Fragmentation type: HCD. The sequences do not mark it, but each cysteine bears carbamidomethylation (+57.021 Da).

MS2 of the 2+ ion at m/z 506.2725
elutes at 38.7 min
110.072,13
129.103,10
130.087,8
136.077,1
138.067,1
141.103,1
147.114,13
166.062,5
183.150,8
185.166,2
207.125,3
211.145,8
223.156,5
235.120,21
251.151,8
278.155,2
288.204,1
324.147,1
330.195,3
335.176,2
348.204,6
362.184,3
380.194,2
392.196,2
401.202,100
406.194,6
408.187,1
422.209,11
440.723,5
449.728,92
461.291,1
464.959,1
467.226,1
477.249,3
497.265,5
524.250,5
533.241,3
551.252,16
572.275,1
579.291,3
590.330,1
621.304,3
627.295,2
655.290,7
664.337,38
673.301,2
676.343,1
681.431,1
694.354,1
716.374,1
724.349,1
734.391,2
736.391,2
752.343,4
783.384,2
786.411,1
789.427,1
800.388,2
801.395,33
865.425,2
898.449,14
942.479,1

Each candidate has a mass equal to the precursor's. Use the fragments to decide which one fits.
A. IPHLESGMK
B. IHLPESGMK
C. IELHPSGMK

Select A (IPHLESGMK). The number of matched b and y ions is 16 for A, 12 for B and 9 for C.

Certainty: 99%
Peak identities: imm(H) (110.072); y1-H2O (129.103); y1-NH3 (130.087); y1 (147.114); a2 (183.150); internal PH-CO (207.125); b2 (211.145); internal HL-CO (223.156); internal PH (235.120); internal HL (251.151); y2 (278.155); b3-H2O (330.195); y3 (335.176); b3 (348.204); internal HLE-H2O (362.184); internal HLE (380.194); y7-H2O²⁺ (392.196); y7²⁺ (401.202); y4 (422.209); y8-H2O²⁺ (440.723); y8²⁺ (449.728); b4 (461.291); internal HLES (467.226); internal PHLE (477.249); precursor-H2O²⁺ (497.265); y5-H2O (533.241); y5 (551.252); b5 (590.330); internal PHLESG (621.304); y6 (664.337); b7-H2O (716.374); b7 (734.391); y7-H2O (783.384); y7 (801.395); b8 (865.425); y8 (898.449)